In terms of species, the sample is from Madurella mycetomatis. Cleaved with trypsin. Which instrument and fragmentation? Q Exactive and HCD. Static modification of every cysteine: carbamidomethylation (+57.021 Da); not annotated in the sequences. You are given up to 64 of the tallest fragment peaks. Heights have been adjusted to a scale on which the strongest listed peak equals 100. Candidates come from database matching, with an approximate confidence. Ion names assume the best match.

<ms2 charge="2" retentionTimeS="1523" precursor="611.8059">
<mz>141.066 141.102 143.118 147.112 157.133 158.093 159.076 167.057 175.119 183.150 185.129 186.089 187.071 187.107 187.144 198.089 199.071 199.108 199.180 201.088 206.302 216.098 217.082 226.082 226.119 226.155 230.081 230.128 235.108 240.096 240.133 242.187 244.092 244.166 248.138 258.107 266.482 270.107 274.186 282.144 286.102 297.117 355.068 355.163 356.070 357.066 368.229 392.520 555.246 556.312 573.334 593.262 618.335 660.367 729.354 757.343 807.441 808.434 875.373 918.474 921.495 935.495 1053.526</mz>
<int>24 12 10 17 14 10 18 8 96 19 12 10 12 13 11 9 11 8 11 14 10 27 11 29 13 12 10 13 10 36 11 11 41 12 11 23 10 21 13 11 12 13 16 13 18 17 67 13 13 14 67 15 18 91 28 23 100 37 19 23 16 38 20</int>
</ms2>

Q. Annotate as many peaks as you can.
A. y1 +R at 175.119; y2 +V at 274.186; y5 +PTT at 573.334; y6 +S at 660.367; y7 +F at 807.441; y8 +Q at 935.495; b2 +GT at 159.076; y1-NH3 at 158.093; y5-NH3 at 556.312; y8-NH3 at 918.474; b2-H2O at 141.066; b3-H2O at 270.107

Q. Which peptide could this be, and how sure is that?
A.
  GTEQFSPTTVR 99%

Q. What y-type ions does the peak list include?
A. y1, y2, y5, y6, y7 and y8.

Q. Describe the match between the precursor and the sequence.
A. Using the theoretical m/z of 611.8068, one obtains an error of -1.4 ppm.